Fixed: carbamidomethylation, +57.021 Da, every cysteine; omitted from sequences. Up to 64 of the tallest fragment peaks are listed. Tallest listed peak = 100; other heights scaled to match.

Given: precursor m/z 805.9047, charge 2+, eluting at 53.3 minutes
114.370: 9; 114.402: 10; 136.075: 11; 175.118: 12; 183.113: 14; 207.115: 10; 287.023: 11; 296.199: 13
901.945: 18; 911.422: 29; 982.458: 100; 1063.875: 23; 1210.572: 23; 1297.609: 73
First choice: VTISDIASNEATYAR (confidence 90%)
Matched intensity: 77% | Cleavages seen: 5 of 14 | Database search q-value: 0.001 | Species: Paramecium tetraurelia | Measured neutral mass: 1609.795 Da | Residues whose order the peaks leave open: V1-I3, D5-I6, S8-A14
Fragment annotation: 136.08 -> imm. Y | 175.12 -> y1 | 183.11 -> b2-H2O | 296.20 -> b3-H2O | 911.42 -> y8 | 982.46 -> y9 | 1210.57 -> y11 | 1297.61 -> y12

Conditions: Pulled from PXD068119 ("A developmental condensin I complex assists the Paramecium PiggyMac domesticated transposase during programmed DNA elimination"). The biological material was derived from Paramecium tetraurelia. The proteins were cleaved with trypsin. Data were collected on timsTOF Pro 2.